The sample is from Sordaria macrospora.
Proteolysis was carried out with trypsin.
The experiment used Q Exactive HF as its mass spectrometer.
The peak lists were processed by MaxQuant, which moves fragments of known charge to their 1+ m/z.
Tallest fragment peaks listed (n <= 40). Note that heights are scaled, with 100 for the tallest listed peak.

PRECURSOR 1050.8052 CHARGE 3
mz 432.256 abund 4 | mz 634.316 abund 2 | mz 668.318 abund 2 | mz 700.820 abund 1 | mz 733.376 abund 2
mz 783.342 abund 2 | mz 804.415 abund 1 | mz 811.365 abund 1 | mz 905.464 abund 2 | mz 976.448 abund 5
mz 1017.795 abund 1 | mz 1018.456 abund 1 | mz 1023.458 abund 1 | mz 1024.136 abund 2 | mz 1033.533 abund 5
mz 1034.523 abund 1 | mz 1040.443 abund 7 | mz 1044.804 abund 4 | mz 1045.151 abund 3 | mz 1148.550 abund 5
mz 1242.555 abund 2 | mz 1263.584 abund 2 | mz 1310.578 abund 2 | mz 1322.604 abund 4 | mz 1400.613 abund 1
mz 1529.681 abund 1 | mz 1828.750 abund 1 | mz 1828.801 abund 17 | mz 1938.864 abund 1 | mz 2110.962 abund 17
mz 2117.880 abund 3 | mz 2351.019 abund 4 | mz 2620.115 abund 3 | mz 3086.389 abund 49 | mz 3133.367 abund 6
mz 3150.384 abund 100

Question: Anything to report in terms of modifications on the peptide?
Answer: Yes, the peptide carries oxidation on M5.

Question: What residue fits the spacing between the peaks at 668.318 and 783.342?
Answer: The residue matching the gap of 115.024 is aspartate (D), residue mass 115.027.

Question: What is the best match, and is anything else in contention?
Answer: VGGGM[+15.9949]LHDQEPGKPSDEHDDGATAVSDSAVR, probability 99%

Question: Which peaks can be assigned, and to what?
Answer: 432.256 (y4); 634.316 (y6); 668.318 (b7); 700.820 (y14²⁺); 733.376 (y7); 783.342 (b8); 804.415 (y8); 811.365 (b16²⁺); 905.464 (y9); 976.448 (b10-CH4SO); 1033.533 (y11); 1040.443 (b10); 1044.804 (precursor-H2O³⁺); 1148.550 (y12); 1263.584 (y13); 1310.578 (y25²⁺); 1322.604 (b13); 1529.681 (y15); 1828.801 (y18); 1938.864 (y19-H2O); 2110.962 (y21); 2117.880 (b20); 2351.019 (y23-NH3); 2620.115 (y25); 3150.384 (precursor)

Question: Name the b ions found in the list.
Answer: b7, b8, b10, b13, b16 and b20.

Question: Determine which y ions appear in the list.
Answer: y4, y6, y7, y8, y9, y11, y12, y13, y14, y15, y18, y21 and y25.